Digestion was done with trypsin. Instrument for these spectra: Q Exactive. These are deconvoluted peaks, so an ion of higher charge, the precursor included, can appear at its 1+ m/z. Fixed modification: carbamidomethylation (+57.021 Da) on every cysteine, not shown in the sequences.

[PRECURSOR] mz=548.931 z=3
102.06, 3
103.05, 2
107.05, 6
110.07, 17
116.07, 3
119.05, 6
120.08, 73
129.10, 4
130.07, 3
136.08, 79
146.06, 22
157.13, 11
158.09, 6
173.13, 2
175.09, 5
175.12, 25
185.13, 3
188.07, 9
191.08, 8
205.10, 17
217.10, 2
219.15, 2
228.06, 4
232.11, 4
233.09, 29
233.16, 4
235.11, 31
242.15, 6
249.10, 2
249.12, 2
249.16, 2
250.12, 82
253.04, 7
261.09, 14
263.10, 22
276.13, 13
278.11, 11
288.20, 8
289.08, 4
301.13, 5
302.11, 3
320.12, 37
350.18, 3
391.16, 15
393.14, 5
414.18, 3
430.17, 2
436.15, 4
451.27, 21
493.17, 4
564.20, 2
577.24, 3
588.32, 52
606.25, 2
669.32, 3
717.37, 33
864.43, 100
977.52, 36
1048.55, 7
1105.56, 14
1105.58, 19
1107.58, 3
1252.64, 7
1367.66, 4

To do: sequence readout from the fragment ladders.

Charge 3+ and m/z 548.931 put the neutral mass of the precursor at 1643.771 Da.

With water plus a proton (19.018) as the starting point, the y ladder from the C-terminus reads:
y1 175.12: +156.10 = R
y2 288.20: +113.08 = L/I
y3 451.27: +163.07 = Y
y4 588.32: +137.05 = H
y5 717.37: +129.05 = E
y6 864.43: +147.06 = F
y7 977.52: +113.09 = L/I
y8 1048.55: +71.03 = A
y9 1105.58: +57.03 = G
y10 1252.64: +147.06 = F
y11 1367.66: +115.02 = D
Delta mass, final y ion to intact peptide (MH+): 277.12 = tentatively N + Y, order unknown

Start at 1.007 (a proton) and follow the b series from the N-terminus:
b2 278.11: +277.10 = tentatively N + Y, order unknown
b3 393.14: +115.03 = D

From these steps alone: {277.10}DFGALFEHYLR. Mass does not tell L from I, so L stands for either.

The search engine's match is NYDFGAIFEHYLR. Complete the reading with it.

The gap of 277.10 is NY, calculated 277.106.
Calculated mass 1643.773 Da; observed 1643.771 Da.

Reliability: 0.99
Peak identities: 102.06 -> imm E, 110.07 -> imm H, 120.08 -> imm F, 136.08 -> imm Y, 157.13 -> AI-CO internal, 158.09 -> y1-NH3, 175.12 -> y1, 185.13 -> AI internal, 205.10 -> FG internal, 235.11 -> DF-CO internal, 242.15 -> GAI internal, 250.12 -> a2, 261.09 -> b2-NH3, 263.10 -> DF internal, 276.13 -> FGA internal, 278.11 -> b2, 288.20 -> y2, 301.13 -> HY internal, 320.12 -> DFG internal, 350.18 -> y5-H2O^2, 391.16 -> DFGA internal, 393.14 -> b3, 414.18 -> FEH internal, 430.17 -> EHY internal, 451.27 -> y3, 577.24 -> FEHY internal, 588.32 -> y4, 717.37 -> y5, 864.43 -> y6, 977.52 -> y7, 1048.55 -> y8, 1105.58 -> y9, 1252.64 -> y10, 1367.66 -> y11